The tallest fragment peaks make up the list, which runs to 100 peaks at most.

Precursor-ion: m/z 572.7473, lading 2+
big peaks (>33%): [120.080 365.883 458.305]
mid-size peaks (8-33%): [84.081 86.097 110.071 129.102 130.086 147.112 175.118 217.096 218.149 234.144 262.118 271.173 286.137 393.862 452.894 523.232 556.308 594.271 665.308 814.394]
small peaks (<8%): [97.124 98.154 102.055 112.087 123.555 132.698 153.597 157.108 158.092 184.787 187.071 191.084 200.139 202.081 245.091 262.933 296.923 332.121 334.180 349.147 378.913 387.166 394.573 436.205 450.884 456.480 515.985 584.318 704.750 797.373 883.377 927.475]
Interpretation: FNSMAASSDSK [99%]
Mods: none
Formula: C46H73N13O19S
Monoisotopic mass: 1143.4866 Da
Error: -5.8 ppm
Share of listed intensity explained: 28%
Backbone bonds with an ion: 8 of 10
Species: Nitrospira moscoviensis
Stretches of unproven order: F1-N2, S8-D9
Ion assignments:
147.112,y1 +K
234.144,y2 +S
436.205,y4 +SD
523.232,y5 +S
594.271,y6 +A
665.308,y7 +A
883.377,y9 +SM
262.118,b2 +FN
349.147,b3 +S
129.102,y1-H2O
130.086,y1-NH3
245.091,b2-NH3
332.121,b3-NH3
84.081,imm K-NH3
120.080,imm F

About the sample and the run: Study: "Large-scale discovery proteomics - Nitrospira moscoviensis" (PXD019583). The sample analysed here came from Nitrospira moscoviensis. The sample: run type: fraction series; strain: M-1; genome: NZ_CP011801.1; material: cells; medium: NOB mineral salts medium with nitrite; setting: membrane bioreactor, steady state; extract: soluble protein fraction, high pH reversed-phase fractionated; fraction: high pH fraction 2. Peptides were generated by digestion with trypsin. Note that the instrument was Q Exactive.